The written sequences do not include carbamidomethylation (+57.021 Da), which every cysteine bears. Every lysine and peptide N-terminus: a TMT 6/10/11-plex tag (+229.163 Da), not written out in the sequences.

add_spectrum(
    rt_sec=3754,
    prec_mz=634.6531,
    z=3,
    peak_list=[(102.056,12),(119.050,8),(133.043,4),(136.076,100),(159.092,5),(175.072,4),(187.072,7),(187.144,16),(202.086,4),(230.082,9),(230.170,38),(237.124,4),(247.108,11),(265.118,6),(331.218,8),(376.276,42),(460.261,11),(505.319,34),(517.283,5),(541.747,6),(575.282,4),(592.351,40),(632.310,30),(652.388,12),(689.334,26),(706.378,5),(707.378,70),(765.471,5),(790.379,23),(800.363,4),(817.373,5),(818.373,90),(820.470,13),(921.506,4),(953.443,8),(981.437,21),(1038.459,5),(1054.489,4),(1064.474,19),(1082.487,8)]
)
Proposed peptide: TEGDGEYTLN(+0.98)SEK
Assignment confidence: 99%
Not ruled out: none close
Monoisotopic mass: 1900.9308 Da | Share of listed intensity explained: 87% | Bond coverage: 12 of 12 | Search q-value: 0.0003 | Observed mass: 1900.937 Da
Fragment assignments:
| m/z | ion |
|---|---|
| 102.056 | imm E |
| 136.076 | imm Y |
| 187.072 | int EG |
| 230.170 | intact tag |
| 237.124 | int YT-CO |
| 247.108 | int YT-H2O |
| 265.118 | int YT |
| 331.218 | b1 |
| 376.276 | y1 |
| 460.261 | b2 |
| 505.319 | y2 |
| 517.283 | b3 |
| 592.351 | y3 |
| 632.310 | b4 |
| 689.334 | b5 |
| 707.378 | y4 |
| 790.379 | a6 |
| 800.363 | b6-H2O |
| 818.373 | b6 |
| 820.470 | y5 |
| 921.506 | y6 |
| 953.443 | a7 |
| 981.437 | b7 |
| 1054.489 | a8 |
| 1064.474 | b8-H2O |
| 1082.487 | b8 |

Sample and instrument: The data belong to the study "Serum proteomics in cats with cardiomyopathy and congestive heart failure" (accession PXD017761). The sample was obtained from Felis catus. Sample details: material: serum. Protein digestion was performed with trypsin. The mass spectrometer was Q Exactive.